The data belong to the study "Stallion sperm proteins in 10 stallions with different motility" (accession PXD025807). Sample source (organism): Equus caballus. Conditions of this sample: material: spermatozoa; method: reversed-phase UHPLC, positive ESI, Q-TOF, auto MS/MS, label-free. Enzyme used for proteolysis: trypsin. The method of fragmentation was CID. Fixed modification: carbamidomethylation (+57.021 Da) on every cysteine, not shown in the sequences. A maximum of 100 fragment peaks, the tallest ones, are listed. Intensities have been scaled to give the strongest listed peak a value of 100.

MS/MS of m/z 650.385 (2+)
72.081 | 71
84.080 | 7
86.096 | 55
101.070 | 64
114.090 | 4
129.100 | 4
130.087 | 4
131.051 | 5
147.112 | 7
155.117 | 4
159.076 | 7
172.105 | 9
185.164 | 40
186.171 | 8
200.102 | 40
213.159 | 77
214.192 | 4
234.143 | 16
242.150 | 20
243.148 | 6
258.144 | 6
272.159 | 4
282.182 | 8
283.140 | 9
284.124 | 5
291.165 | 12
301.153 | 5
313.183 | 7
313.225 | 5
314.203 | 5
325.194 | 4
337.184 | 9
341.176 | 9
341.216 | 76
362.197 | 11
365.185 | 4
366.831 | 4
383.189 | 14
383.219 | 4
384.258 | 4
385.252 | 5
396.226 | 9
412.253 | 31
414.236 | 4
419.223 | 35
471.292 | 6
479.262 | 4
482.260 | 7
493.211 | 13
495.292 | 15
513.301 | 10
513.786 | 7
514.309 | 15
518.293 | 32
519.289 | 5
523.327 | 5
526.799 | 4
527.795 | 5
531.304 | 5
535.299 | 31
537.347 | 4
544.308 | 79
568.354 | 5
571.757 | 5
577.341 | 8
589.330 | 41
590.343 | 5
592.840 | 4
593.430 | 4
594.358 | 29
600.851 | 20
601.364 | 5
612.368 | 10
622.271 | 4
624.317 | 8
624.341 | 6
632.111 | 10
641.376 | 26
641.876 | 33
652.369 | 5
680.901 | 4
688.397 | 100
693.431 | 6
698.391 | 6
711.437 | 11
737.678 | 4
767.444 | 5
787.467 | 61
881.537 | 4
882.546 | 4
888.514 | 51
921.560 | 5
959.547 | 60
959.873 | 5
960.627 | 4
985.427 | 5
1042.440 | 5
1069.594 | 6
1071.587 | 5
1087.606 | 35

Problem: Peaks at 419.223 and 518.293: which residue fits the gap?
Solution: The observed gap, 99.070, agrees with the residue mass of valine (V), 99.068.

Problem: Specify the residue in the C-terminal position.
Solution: Lysine (K)

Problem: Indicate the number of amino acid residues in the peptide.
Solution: 14 residues in total.

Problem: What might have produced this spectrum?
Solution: {"VLQATVVAVGAGSK": 0.99}

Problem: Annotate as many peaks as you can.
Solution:
y1 147.11
y2 234.14
y3 291.17
y4 362.20
y5 419.22
y6 518.29
y7 589.33
y8 688.40
y9 787.47
y10 888.51
y11 959.55
y12 1087.61
y12^2+ 544.31
y13^2+ 600.85
b2 213.16
b3 341.22
b4 412.25
b5 513.30
b6 612.37
b7 711.44
b9 881.54
y1-H2O 129.10
y1-NH3 130.09
y12-H2O 1069.59
y12-H2O^2+ 535.30
b5-H2O 495.29
b6-H2O 594.36
b7-H2O 693.43
a2 185.16
a3 313.23
a4 384.26
precursor-H2O^2+ 641.38
precursor-NH3^2+ 641.88
internal QA 200.10
internal LQ 242.15
internal ATV 272.16
internal LQA 313.18
internal LQAT 414.24
Imm-V 72.08
Imm-K-NH3 84.08
Imm-L/I 86.10
Imm-Q 101.07